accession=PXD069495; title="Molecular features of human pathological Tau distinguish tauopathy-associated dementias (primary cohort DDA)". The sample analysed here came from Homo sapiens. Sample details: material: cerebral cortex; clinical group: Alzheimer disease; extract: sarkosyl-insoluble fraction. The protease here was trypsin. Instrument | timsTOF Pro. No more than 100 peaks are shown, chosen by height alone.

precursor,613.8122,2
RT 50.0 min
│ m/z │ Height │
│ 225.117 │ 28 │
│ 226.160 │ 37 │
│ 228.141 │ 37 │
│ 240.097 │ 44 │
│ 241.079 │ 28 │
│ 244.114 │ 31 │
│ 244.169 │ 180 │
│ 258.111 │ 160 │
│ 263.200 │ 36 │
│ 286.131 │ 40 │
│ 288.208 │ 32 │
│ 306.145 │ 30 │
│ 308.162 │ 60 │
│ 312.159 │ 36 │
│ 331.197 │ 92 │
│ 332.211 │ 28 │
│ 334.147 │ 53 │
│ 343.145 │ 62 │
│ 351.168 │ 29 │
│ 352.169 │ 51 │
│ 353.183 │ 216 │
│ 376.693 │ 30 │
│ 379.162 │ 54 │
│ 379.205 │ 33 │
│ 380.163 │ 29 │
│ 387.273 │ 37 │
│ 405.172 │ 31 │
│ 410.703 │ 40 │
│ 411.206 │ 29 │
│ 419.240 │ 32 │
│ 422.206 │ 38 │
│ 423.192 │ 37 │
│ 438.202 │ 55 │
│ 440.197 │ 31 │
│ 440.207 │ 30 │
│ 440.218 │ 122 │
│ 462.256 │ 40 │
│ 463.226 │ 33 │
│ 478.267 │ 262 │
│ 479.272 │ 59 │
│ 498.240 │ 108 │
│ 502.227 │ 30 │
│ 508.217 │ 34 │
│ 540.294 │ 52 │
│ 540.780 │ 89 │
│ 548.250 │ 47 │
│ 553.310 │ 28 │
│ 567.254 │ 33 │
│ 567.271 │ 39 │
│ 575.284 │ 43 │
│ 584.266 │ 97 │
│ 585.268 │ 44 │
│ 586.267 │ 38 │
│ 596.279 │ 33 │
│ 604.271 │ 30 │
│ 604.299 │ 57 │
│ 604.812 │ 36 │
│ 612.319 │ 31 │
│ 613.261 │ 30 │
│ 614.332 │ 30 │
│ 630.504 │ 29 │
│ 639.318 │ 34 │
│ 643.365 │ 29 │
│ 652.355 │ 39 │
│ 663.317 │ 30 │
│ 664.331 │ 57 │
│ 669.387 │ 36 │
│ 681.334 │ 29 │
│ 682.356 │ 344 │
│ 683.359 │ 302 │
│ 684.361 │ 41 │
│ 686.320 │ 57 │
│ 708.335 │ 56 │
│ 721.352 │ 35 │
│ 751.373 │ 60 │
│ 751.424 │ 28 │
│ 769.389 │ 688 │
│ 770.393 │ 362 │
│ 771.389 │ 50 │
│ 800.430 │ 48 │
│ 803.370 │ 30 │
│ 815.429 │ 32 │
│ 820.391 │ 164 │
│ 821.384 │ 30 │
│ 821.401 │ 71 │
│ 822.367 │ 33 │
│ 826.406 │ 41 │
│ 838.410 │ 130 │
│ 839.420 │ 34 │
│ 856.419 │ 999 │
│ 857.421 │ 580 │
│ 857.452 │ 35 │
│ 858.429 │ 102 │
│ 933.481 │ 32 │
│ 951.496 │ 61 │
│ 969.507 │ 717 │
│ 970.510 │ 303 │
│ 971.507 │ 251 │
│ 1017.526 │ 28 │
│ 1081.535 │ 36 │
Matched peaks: 244.169 (y2), 331.197 (y3), 478.267 (y4), 682.356 (y6), 769.389 (y7), 856.419 (y8), 969.507 (y9), 258.111 (b2), 751.373 (y7-H2O), 838.410 (y8-H2O), 951.496 (y9-H2O), 540.780 (y10-NH3++), 240.097 (b2-H2O), 241.079 (b2-NH3), 353.183 (b3-H2O), 440.218 (b4-H2O), 584.266 (b6-H2O), 604.812 (precursor-H2O++), 352.169 (GFF internal), 379.162 (SSGF internal), 380.163 (SSGF internal M+1), 479.272 (y4 M+1), 585.268 (b6-H2O M+1), 683.359 (y6 M+1), 684.361 (y6 M+2), 770.393 (y7 M+1), 839.420 (y8-H2O M+1), 857.421 (y8 M+1), 858.429 (y8 M+2), 970.510 (y9 M+1), 971.507 (y9 M+2)
Proposed peptide: EQLSSGFFSPK
Assignment confidence: 99%
Modifications: none
Chemical formula: C56H83N13O18
Calculated monoisotopic mass: 1225.5979 Da
Error: +9.7 ppm
Matched intensity: 70%
Backbone bonds with an ion: 7 of 10
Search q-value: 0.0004
Precursor neutral mass: 1225.610 Da
Cleavage: one end was not made by the enzyme